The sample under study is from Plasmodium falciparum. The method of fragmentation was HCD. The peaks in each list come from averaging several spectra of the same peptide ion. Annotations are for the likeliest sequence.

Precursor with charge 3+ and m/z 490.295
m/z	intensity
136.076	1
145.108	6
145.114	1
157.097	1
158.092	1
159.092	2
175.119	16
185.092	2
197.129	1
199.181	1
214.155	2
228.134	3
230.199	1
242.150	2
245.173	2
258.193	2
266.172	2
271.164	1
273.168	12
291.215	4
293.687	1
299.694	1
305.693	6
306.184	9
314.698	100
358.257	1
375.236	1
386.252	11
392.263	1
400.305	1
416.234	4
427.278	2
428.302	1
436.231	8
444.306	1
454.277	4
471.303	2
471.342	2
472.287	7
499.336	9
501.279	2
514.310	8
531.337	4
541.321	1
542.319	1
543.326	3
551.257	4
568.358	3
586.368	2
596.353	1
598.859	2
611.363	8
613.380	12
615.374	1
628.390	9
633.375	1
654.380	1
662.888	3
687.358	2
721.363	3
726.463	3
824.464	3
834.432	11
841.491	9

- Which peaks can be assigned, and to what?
  * 145.108 = intact tag
* 157.097 = int(PS-CO)
* 158.092 = y1-NH3
* 175.119 = y1
* 185.092 = int(PS)
* 228.134 = int(LN)
* 245.173 = a1
* 266.172 = y4^2+
* 273.168 = b1
* 305.693 = y5-H2O^2+
* 306.184 = y5-NH3^2+
* 314.698 = y5^2+
* 358.257 = a2
* 386.252 = b2
* 427.278 = y3-NH3
* 444.306 = y3
* 454.277 = int(PSIR)
* 471.342 = a3
* 499.336 = b3
* 514.310 = y4-NH3
* 531.337 = y4
* 542.319 = y9^2+
* 596.353 = b4-NH3
* 598.859 = y10^2+
* 611.363 = y5-NH3
* 613.380 = b4
* 628.390 = y5
* 726.463 = b5
* 824.464 = b6-NH3
* 841.491 = b6

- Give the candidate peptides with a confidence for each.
  (+144.10)-QLLNLDPSIRR [99%]

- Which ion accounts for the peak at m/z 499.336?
  m/z 499.336, ion b3, the first 3 residues (QLL), charge 1+.

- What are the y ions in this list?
  y1, y3, y4, y5, y9 and y10.

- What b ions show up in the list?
  b1, b2, b3, b4, b5 and b6.